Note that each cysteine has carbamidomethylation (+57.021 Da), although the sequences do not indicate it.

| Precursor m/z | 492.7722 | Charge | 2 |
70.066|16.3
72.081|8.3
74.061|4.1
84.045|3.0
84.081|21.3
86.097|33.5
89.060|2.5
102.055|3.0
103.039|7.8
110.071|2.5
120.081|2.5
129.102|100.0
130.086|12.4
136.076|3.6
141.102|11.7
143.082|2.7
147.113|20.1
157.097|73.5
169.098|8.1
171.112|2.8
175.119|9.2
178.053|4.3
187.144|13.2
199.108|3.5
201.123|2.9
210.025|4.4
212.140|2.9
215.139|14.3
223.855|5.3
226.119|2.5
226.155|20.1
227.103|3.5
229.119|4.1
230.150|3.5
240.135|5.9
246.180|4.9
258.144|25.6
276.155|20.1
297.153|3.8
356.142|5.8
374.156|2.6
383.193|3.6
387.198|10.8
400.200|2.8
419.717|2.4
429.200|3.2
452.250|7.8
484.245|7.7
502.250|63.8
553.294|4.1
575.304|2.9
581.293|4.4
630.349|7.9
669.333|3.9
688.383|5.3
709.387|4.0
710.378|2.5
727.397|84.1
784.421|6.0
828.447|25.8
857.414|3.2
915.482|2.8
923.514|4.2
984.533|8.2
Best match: KPEGSIPEK (prob. 95%)
PTMs: none | Elemental formula: C43H73N11O15 | Calculated monoisotopic mass: 983.5288 Da | Intensity explained: 39% | Cleavages seen: 4 of 8 | Source protein: Ubiquitin carboxyl-terminal hydrolase 1 (UBP1, P25037) | Neutral mass: 983.530 Da
Fragment assignments:
- y1 +K, 147.113
- y2 +E, 276.155
- y6, 630.349
- b2 +KP, 226.155
- b7, 709.387
- b8^2 +E, 419.717
- y1-H2O, 129.102
- y1-NH3, 130.086
- y2-H2O, 258.144
- prec, 984.533
- internal PEGSIP, 581.293
- imm. P, 70.066
- imm. E-H2O, 84.045
- imm. K-NH3, 84.081
- imm. L/I, 86.097
- imm. E, 102.055

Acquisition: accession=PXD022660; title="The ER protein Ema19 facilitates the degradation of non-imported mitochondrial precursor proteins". Species listed for the study: Chlamydomonas reinhardtii and Saccharomyces cerevisiae. Cleavage enzyme: trypsin. Run on Q Exactive HF. Note that fragments of known charge are reported as if singly charged.